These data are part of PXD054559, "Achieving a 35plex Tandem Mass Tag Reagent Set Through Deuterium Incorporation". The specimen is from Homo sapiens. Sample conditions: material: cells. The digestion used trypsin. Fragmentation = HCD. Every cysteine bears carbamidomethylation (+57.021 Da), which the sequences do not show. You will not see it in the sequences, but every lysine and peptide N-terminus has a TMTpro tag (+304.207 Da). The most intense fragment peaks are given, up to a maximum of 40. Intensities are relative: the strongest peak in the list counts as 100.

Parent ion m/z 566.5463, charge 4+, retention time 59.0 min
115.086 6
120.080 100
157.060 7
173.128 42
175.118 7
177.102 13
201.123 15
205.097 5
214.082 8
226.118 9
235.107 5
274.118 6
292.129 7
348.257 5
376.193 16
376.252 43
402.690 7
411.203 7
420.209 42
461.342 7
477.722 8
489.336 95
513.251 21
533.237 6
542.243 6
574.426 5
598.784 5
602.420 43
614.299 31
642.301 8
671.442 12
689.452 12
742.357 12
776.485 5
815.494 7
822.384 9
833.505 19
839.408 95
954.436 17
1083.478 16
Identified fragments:
m/z 175.118: y1 +R
m/z 376.193: y3 +SN
m/z 513.251: y4 +H
m/z 614.299: y5 +T
m/z 742.357: y6 +Q
m/z 839.408: y7 +P
m/z 420.209: y7 2+
m/z 954.436: y8 +D
m/z 477.722: y8 2+
m/z 1083.478: y9 +E
m/z 542.243: y9 2+
m/z 598.784: y10 2+ +L
m/z 642.301: y11 2+ +S
m/z 376.252: b1 +A
m/z 489.336: b2 +L
m/z 602.420: b3 +L
m/z 689.452: b4 +S
m/z 776.485: b5 +S
m/z 833.505: b6 +G
m/z 822.384: y7-NH3
m/z 411.203: y7-H2O 2+
m/z 533.237: y9-H2O 2+
m/z 671.442: b4-H2O
m/z 815.494: b6-H2O
m/z 348.257: a1
m/z 461.342: a2
m/z 574.426: a3
m/z 173.128: internal-LS-CO
m/z 177.102: internal-GF-CO
m/z 201.123: internal-LS
m/z 205.097: internal-GF
m/z 226.118: internal-PQ
m/z 235.107: internal-FS
m/z 274.118: internal-SGF-H2O
m/z 292.129: internal-SGF
m/z 120.080: immonium F
Candidate sequences:
1) ALLSSGFSLEDPQTHSNR, 99%
Formula: C91[13C]7H156N26[15N]2O33
Monoisotopic mass: 2262.1565 Da
Intensity explained: 97%
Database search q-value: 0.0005
Observed mass: 2262.156 Da
Residues whose order the peaks leave open: S16-N17